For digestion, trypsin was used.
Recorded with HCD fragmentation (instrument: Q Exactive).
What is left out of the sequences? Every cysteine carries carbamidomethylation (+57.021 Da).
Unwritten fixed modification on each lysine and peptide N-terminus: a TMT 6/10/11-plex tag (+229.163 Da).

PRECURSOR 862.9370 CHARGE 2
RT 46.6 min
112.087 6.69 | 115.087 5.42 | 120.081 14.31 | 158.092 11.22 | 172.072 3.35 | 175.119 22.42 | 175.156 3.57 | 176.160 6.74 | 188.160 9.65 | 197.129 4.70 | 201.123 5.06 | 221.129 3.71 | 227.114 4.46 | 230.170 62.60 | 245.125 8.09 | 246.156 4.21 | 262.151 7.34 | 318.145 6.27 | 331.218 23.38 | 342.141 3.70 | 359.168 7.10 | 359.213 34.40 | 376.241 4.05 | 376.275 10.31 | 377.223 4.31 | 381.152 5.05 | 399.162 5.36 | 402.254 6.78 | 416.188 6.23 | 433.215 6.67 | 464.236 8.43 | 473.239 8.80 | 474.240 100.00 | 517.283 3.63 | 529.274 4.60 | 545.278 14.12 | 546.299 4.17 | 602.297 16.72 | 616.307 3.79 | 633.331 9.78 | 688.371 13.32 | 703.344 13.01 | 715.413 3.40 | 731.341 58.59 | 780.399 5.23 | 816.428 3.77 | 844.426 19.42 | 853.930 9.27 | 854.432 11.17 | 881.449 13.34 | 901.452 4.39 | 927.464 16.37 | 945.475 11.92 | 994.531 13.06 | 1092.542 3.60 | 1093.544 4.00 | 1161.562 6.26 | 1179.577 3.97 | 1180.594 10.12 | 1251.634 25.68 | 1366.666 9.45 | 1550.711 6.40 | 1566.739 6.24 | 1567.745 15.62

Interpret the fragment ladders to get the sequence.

Given a precursor m/z of 862.9370 and a charge of 2+, the neutral mass equals 1723.859 Da.

y series read C-terminus first; origin at water plus a proton (19.018):
y1 175.119: +156.101 = R
y2 262.151: +87.032 = S
y4 433.215: +171.064 = a gap consistent with G + N
y5 546.299: +113.084 = L/I
y6 633.331: +87.032 = S
y7 780.399: +147.068 = F
y8 881.449: +101.050 = T
y9 994.531: +113.082 = L/I
y? 1180.594: +186.063 = a gap consistent with W, or A + D, or E + G
y? 1251.634: +71.040 = A
y? 1366.666: +115.032 = D
The last y ion falls 358.20 short of MH+, which corresponds to E with the terminal +229.16

b ions read from the N-terminal end; the starting point is a proton (1.007):
b1 359.213: +358.206 = E with the terminal +229.16
b2 474.240: +115.027 = D
b3 545.278: +71.038 = A
b4 602.297: +57.019 = G
b5 731.341: +129.044 = E
b6 844.426: +113.085 = L/I
b7 945.475: +101.049 = T
b8 1092.542: +147.067 = F
b9 1179.577: +87.035 = S

The steps fix EDAGELTFSL(171.064 Da)SR, where a mass stands for residues that they leave open. Each L may be isoleucine.

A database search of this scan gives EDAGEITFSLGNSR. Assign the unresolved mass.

171.064 = GN (calculated 171.064)
Total: 1723.858 Da calculated, 1723.859 Da from the precursor.

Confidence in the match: firm
Matched peaks: 175.119 -> y(1) | 262.151 -> y(2) | 433.215 -> y(4) | 546.299 -> y(5) | 633.331 -> y(6) | 780.399 -> y(7) | 881.449 -> y(8) | 994.531 -> y(9) | 1180.594 -> y(11) | 1251.634 -> y(12) | 1366.666 -> y(13) | 359.213 -> b(1) | 474.240 -> b(2) | 545.278 -> b(3) | 602.297 -> b(4) | 731.341 -> b(5) | 844.426 -> b(6) | 945.475 -> b(7) | 1092.542 -> b(8) | 1179.577 -> b(9) | 158.092 -> y(1)-NH3 | 245.125 -> y(2)-NH3 | 359.168 -> y(3)-NH3 | 416.188 -> y(4)-NH3 | 529.274 -> y(5)-NH3 | 616.307 -> y(6)-NH3 | 927.464 -> b(7)-H2O | 1161.562 -> b(9)-H2O | 331.218 -> a(1) | 517.283 -> a(3) | 703.344 -> a(5) | 816.428 -> a(6) | 853.930 -> prec-H2O++ | 172.072 -> int(GN) | 201.123 -> int(SL) | 112.087 -> R-NH3 immonium | 120.081 -> F immonium | 230.170 -> intact tag | 854.432 -> prec-H2O++ isotope | 1093.544 -> b(8) isotope